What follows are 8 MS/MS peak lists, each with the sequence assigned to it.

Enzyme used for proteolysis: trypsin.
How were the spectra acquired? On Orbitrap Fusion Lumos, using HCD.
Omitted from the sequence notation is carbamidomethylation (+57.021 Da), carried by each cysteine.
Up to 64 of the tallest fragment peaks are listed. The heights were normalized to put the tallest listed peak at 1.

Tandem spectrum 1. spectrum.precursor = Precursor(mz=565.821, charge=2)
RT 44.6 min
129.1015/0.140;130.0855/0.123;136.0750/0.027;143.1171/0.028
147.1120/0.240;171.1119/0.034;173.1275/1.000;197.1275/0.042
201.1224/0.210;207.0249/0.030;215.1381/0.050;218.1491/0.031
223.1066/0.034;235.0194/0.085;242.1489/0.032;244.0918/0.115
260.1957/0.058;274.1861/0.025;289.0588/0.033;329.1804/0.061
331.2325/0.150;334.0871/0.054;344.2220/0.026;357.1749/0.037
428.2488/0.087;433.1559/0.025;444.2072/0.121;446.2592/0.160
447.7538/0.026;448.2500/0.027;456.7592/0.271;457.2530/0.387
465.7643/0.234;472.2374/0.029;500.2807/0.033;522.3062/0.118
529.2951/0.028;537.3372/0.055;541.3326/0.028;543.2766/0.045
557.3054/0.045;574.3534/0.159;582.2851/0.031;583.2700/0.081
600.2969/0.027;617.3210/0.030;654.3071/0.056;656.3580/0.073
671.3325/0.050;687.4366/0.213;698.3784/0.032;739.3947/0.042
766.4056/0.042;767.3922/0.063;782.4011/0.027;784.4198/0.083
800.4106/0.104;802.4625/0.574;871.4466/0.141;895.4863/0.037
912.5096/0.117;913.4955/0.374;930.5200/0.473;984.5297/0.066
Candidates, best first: {"SLQDLKDALK": 0.99}
Peak labels: a2+ 173.1275, y7+ 802.4625, y8+ 930.5200, y8-NH3++ 457.2530, y8-NH3+ 913.4955, y8-H2O++ 456.7592, y1+ 147.1120, y8++ 465.7643, y6+ 687.4366, b2+ 201.1224, y4+ 446.2592, y5+ 574.3534, y3+ 331.2325, b8+ 871.4466, y1-H2O+ 129.1015, y1-NH3+ 130.0855, b4+ 444.2072, y9++ 522.3062, y8-H2O+ 912.5096, internal-QD 244.0918, b7+ 800.4106, y4-H2O+ 428.2488, b9+ 984.5297, b3+ 329.1804, y2+ 260.1957, parent-NH3++ 557.3054, internal-LQD 357.1749, internal-LQ 242.1489, internal-DLKD 472.2374, b7-H2O+ 782.4011, y6++ 344.2220

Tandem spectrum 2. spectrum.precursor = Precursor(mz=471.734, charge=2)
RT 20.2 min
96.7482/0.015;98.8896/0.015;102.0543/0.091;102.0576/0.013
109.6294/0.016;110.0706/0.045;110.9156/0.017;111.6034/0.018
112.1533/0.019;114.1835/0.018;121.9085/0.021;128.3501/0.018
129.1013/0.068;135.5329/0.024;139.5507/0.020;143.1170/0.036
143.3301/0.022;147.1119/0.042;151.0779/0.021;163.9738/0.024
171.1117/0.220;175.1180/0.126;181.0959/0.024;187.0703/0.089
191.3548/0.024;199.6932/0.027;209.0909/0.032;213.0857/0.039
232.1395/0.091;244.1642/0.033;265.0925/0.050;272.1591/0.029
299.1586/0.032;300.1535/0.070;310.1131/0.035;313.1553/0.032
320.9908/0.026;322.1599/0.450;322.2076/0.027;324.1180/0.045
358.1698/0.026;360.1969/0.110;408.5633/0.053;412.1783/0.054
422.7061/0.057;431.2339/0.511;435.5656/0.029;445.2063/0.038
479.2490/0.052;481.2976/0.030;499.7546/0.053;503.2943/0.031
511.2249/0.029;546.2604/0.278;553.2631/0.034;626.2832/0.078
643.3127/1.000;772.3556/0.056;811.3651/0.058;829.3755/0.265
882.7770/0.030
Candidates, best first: {"LGEPDAQGR": 0.99}
Peak labels: y6+ 643.3127, y4+ 431.2339, y6++ 322.1599, y5+ 546.2604, y8+ 829.3755, b2+ 171.1117, y1+ 175.1180, y3+ 360.1969, y2+ 232.1395, imm(E) 102.0543, internal-GE 187.0703, y6-NH3+ 626.2832, b3+ 300.1535, y8-H2O+ 811.3651, y7+ 772.3556, internal-PDAQ 412.1783, internal-PD 213.0857, a2+ 143.1170, y6-H2O++ 313.1553, a3+ 272.1591

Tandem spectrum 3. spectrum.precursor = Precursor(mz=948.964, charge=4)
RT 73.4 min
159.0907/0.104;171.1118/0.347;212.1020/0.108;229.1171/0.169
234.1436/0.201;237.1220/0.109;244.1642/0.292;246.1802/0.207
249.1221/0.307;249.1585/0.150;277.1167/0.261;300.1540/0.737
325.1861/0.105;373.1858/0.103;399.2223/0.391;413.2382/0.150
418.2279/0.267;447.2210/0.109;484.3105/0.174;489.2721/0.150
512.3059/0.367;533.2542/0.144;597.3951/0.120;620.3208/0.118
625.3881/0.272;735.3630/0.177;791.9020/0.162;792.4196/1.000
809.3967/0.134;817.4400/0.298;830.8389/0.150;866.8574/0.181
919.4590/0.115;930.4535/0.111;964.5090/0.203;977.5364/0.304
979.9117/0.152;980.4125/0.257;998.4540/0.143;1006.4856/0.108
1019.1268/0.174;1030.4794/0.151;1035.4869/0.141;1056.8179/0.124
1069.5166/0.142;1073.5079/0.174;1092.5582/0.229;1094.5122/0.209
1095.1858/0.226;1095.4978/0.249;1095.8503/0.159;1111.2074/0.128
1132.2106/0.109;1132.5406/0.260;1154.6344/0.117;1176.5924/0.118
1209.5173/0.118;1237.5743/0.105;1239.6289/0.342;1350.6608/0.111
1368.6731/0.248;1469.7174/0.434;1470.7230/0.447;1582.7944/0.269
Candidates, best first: {"GIEVLLLSDRIDEWM[Oxidation]M[Oxidation]NYLTEFDGKPFQSVSK": 0.90}
Peak labels: y7+ 792.4196, b3+ 300.1540, y13+ M+1 1470.7230, y13+ 1469.7174, b4+ 399.2223, b5+ 512.3059, b2+ 171.1118, y11+ 1239.6289, internal-EF-CO 249.1221, y9+ 977.5364, b6+ 625.3881, y14+ 1582.7944, internal-EF 277.1167, y28+++ M+1 1132.5406, y12+ 1368.6731, y10+ 1092.5582, y27+++ 1094.5122, y2+ 234.1436, y13++ 735.3630, a5+ 484.3105, y25+++ 1019.1268, internal-EV 229.1171, y14++ 791.9020, y9++ 489.2721, y26+++ 1056.8179, a6+ 597.3951, y11++ 620.3208, y12-H2O+ 1350.6608, y16++ 930.4535, y28+++ 1132.2106, imm(W) 159.0907, internal-PFQ 373.1858

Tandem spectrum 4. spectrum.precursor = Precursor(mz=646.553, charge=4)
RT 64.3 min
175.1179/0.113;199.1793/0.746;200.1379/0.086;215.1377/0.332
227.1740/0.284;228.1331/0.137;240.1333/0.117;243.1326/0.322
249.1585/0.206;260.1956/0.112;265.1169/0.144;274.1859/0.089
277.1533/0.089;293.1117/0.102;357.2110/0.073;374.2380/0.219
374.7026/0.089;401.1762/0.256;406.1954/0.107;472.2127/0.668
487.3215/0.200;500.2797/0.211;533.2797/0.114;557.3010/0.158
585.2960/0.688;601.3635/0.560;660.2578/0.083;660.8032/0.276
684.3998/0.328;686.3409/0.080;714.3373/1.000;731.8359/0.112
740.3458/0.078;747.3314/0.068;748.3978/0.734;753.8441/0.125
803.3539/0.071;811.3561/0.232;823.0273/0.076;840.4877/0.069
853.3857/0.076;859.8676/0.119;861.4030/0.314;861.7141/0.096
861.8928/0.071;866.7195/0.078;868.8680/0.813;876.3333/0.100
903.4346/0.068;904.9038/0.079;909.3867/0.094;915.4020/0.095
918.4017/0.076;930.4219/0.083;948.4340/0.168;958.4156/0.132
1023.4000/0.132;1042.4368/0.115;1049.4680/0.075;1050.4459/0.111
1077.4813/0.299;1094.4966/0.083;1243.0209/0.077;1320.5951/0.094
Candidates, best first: {"REDALEFSEKDWDDVM[Oxidation]NLNIK": 0.99}
Peak labels: b6+ 714.3373, b14++ 868.8680, y6+ 748.3978, b5+ 585.2960, b4+ 472.2127, y5+ 601.3635, internal-LE-CO 215.1377, y6-CH4SO+ 684.3998, internal-LE 243.1326, b7+ 861.4030, b9+ 1077.4813, b11++ 660.8032, b3+ 401.1762, b13++ 811.3561, y3+ 374.2380, y4+ 487.3215, b8+ 948.4340, a5+ 557.3010, internal-NL 228.1331, b12++ 753.8441, b14-H2O++ 859.8676, y2+ 260.1956, b11+ 1320.5951, y6++ 374.7026, internal-NL-CO 200.1379, b8-H2O+ 930.4219, a6+ 686.3409, b15++ 918.4017, y14-NH3++ 853.3857, y3-NH3+ 357.2110, y14++ 861.8928

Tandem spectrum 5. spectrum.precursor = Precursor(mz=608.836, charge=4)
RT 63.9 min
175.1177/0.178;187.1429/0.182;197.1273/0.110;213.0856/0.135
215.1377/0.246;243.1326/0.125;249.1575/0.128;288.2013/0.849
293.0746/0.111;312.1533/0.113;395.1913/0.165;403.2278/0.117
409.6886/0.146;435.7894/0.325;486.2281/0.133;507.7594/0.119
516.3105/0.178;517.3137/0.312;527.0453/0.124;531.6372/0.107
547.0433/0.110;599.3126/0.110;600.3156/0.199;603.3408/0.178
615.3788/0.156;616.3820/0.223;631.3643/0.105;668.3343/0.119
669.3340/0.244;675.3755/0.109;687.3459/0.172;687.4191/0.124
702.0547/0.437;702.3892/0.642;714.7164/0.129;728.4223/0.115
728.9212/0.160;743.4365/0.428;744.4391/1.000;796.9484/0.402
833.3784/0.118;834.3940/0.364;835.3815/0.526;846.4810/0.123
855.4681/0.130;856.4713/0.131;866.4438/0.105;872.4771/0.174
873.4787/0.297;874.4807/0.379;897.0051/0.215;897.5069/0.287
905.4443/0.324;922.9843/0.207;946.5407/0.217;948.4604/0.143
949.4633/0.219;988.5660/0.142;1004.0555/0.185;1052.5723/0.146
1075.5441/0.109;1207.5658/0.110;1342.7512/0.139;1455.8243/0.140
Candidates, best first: {"LTNPDVTVHLEVEDDRLLLIK": 0.99}
Peak labels: y18+++ M+1 702.3892, y18+++ 702.0547, y13++ 796.9484, y7++ 435.7894, y15++ M+1 897.5069, b2+ 215.1377, y16++ 946.5407, y15++ 897.0051, y17++ 1004.0555, y3++ 187.1429, y12++ M+1 728.9212, y18++ 1052.5723, y12+ 1455.8243, y11+ 1342.7512, y14++ 846.4810, y12++ 728.4223, b3-NH3+ 312.1533, b2-H2O+ 197.1273, y13+++ 531.6372, y16+++ 631.3643

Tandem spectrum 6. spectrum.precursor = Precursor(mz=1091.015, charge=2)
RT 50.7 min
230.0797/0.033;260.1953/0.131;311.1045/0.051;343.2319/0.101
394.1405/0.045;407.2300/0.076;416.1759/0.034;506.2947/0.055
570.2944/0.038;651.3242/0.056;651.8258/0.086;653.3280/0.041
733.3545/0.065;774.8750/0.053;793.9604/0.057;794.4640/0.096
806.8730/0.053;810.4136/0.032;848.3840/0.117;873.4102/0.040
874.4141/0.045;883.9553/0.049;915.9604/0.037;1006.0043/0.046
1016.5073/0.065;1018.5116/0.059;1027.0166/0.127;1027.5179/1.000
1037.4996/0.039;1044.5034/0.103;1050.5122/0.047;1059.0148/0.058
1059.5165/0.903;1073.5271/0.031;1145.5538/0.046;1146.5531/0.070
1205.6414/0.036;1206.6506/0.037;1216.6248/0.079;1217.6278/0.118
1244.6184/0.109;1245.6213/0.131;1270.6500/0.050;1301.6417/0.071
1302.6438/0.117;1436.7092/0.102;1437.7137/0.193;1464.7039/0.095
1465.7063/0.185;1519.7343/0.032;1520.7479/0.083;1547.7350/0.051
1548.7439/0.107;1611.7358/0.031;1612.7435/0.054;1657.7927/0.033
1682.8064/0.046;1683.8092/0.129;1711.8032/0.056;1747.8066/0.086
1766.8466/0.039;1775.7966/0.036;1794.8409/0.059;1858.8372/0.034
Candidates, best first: {"TGEQFERPVTVGYM[Oxidation]YM[Oxidation]LK": 0.99}
Peak labels: b11+ M+1 1245.6213, y2+ 260.1953, a11+ M+1 1217.6278, b7+ 848.3840, b11+ 1244.6184, b9+ 1044.5034, a13+ 1436.7092, y3-CH4SO+ 343.2319, b13+ 1464.7039, b12++ M+1 651.8258, a11+ 1216.6248, y3+ 407.2300, b12+ 1301.6417, a9+ 1016.5073, parent-CH4SO++ 1059.0148, b12++ 651.3242, y4-CH4SO+ 506.2947, b14+ M+1 1612.7435, b14-CH4SO+ 1547.7350, b10+ 1145.5538, y7-CH4SO+ M+1 874.4141, y5-CH4SO+ 653.3280, y7-CH4SO+ 873.4102, y4+ 570.2944, b4+ 416.1759, y9-CH4SO+ 1073.5271, b14+ 1611.7358

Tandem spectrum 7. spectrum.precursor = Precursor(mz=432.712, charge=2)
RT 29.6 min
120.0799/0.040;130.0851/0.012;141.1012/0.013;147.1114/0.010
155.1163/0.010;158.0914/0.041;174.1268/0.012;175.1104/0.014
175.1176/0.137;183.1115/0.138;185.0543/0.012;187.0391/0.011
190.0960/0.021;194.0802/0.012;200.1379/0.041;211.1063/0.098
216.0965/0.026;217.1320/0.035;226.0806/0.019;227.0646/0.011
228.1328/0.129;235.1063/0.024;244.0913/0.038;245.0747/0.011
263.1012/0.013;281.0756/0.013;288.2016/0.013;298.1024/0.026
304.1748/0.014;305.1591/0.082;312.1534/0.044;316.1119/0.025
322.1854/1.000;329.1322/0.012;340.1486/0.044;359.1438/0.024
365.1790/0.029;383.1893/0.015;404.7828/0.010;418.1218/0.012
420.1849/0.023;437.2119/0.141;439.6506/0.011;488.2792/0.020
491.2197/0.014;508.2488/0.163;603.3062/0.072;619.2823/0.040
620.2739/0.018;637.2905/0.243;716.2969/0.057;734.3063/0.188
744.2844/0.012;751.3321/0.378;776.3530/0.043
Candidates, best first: {"LNEADFR": 0.99}
Peak labels: y2+ 322.1854, y6+ 751.3321, y5+ 637.2905, y6-NH3+ 734.3063, y4+ 508.2488, y3+ 437.2119, y1+ 175.1176, b2+ 228.1328, b2-NH3+ 211.1063, y2-NH3+ 305.1591, b3-NH3+ 340.1486, y1-NH3+ 158.0914, a2+ 200.1379, imm(F) 120.0799, y5-H2O+ 619.2823, internal-NE 244.0913, internal-EAD-H2O 298.1024, internal-NE-CO 216.0965, internal-EAD 316.1119, internal-DF-CO 235.1063, y3-NH3+ 420.1849, internal-NE-H2O 226.0806, y2-H2O+ 304.1748, y4-NH3+ 491.2197, internal-DF 263.1012

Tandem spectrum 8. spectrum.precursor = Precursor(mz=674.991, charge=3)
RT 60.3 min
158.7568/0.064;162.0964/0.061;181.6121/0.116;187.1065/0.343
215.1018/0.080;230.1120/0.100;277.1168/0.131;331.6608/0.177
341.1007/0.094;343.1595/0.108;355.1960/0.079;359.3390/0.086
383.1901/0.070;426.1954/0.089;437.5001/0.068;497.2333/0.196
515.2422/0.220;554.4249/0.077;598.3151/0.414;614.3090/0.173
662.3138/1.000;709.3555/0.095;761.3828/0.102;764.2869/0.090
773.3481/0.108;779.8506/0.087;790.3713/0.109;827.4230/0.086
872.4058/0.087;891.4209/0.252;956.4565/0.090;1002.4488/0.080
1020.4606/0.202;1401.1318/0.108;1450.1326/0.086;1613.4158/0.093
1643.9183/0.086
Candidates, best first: {"DVQTAVFEIETQPAM[Oxidation]AEK": 0.99}
Peak labels: y6+ 662.3138, y6-CH4SO+ 598.3151, a2+ 187.1065, y8+ 891.4209, b5+ 515.2422, y9+ 1020.4606, b5-H2O+ 497.2333, y6++ 331.6608, b6+ 614.3090, internal-FE 277.1168, y7+ 790.3713, y7-NH3+ 773.3481, b3+ 343.1595, b7+ 761.3828, internal-QT 230.1120, y9-CH4SO+ 956.4565, b4-H2O+ 426.1954, b8-H2O+ 872.4058, y8-CH4SO+ 827.4230, b2+ 215.1018, y9-H2O+ 1002.4488